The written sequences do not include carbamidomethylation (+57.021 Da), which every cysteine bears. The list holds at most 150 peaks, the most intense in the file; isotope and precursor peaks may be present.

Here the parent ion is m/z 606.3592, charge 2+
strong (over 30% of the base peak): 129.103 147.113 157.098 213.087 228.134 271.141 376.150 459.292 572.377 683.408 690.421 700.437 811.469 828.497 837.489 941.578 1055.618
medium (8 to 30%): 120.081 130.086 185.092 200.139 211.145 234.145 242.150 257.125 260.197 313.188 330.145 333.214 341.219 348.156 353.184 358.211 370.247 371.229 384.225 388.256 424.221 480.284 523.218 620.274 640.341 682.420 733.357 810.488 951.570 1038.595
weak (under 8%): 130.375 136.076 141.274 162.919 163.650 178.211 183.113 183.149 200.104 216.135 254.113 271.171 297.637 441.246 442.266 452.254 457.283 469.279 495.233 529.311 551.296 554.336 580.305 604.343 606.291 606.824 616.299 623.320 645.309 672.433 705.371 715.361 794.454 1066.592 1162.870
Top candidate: (+43.01)-LNLQQLAQLK
Confidence in the match: 80%
Observed mass: 1210.704 Da
Assignments:
a1 129.103
y1-NH3 130.086
y1 147.113
b1 157.098
internal AQ 200.104
internal NL-CO 200.139
internal NL 228.134
internal LQ 242.150
b2-NH3 254.113
internal QQ 257.125
y2 260.197
b2 271.141
internal QLA 313.188
y3-H2O 370.247
y3-NH3 371.229
b3 384.225
y3 388.256
internal QQLA 441.246
y4-NH3 442.266
y4 459.292
y5 572.377
b5-NH3 623.320
b5 640.341
y6-NH3 683.408
y6 700.437
y7-NH3 811.469
y7 828.497
y8 941.578
y9-NH3 1038.595
y9 1055.618

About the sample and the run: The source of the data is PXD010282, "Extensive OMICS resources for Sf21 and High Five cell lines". Species in the dataset: Spodoptera frugiperda and Trichoplusia ni. Conditions of this sample: strain: High Five; material: cells; extract: tryptic peptides, high pH reversed-phase prefractionated; method: MaxQuant Andromeda peak list, HCD FTMS. The peptides come from proteins digested with trypsin. The software merged each recognised isotope cluster into one peak at charge 1.